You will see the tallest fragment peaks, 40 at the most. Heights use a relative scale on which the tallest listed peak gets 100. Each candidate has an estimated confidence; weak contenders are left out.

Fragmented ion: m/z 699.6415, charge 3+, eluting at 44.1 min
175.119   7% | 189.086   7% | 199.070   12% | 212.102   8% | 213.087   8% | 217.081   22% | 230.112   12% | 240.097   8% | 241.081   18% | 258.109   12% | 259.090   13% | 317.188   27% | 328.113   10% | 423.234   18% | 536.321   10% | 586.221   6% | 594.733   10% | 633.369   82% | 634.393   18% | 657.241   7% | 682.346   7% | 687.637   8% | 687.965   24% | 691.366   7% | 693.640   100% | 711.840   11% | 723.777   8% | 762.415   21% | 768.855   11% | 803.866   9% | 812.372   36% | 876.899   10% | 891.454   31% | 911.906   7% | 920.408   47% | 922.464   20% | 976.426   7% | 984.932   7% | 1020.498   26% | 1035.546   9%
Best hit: QESESNC[Carbamidomethyl]NKEEEPIFTR (almost certain, 99%)
Molecular formula: C85H133N25O35S
Calculated mass: 2095.9117 Da
Mass error: -4.3 ppm
Share of listed intensity explained: 84%
Backbone bonds with an ion: 13 of 16
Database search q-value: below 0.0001
Observed mass: 2095.903 Da
Identified fragments: p-H2O^3 = 693.640, y5 = 633.369, y15^2 = 920.408, y13^2 = 812.372, y7 = 891.454, y5^2 = 317.188, y8 = 1020.498, int. ES = 217.081, y6 = 762.415, y3 = 423.234, b2-NH3 = 241.081, int. EE = 259.090, int. ES-H2O = 199.070, a2 = 230.112, b2 = 258.109, y12^2 = 768.855, y11^2 = 711.840, y4 = 536.321, b10-H2O^2 = 594.733, b3-NH3 = 328.113, y14^2 = 876.899, y13-NH3^2 = 803.866, b12-H2O^2 = 723.777, b2-H2O = 240.097, y15-NH3^2 = 911.906, b6-H2O = 657.241, y16^2 = 984.932, y1 = 175.119, y16-NH3^2 = 976.426, int. ES-CO = 189.086

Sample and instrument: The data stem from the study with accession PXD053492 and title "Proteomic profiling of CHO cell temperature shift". The sample comes from Cricetulus griseus. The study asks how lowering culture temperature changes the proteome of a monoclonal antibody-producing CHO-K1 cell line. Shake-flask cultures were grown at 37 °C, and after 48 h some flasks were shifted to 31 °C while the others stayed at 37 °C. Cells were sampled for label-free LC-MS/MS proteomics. The sample was digested using trypsin. Run on Orbitrap Eclipse, fragmented with HCD.